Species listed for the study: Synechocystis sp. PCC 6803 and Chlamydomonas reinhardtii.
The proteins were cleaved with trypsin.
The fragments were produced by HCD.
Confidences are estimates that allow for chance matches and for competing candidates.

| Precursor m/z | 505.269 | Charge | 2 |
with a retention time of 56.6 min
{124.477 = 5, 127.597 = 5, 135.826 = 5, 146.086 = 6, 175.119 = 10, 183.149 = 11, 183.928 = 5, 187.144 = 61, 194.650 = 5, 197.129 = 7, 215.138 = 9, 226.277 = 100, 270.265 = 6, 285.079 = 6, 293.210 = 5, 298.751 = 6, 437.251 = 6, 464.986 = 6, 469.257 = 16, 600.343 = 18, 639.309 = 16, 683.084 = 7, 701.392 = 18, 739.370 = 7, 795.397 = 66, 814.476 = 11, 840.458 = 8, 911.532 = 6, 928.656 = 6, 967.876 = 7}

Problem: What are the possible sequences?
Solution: TIGVSDYVR
Confidence: secure, 98%

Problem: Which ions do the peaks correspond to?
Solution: 795.397: y7, 187.144: a2, 639.309: y5, 175.119: y1, 215.138: b2, 197.129: b2-18, 437.251: y3

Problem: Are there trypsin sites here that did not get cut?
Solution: None present.

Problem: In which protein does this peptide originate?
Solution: Uncharacterized protein (CHLRE_05g238200v5, A0A2K3DSY8, Chlamydomonas reinhardtii), residues 142 to 150.

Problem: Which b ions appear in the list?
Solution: b2.

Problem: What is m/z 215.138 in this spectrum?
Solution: Ion: b2. m/z: 215.138. Corresponds to the first 2 residues (TI), charge 1+.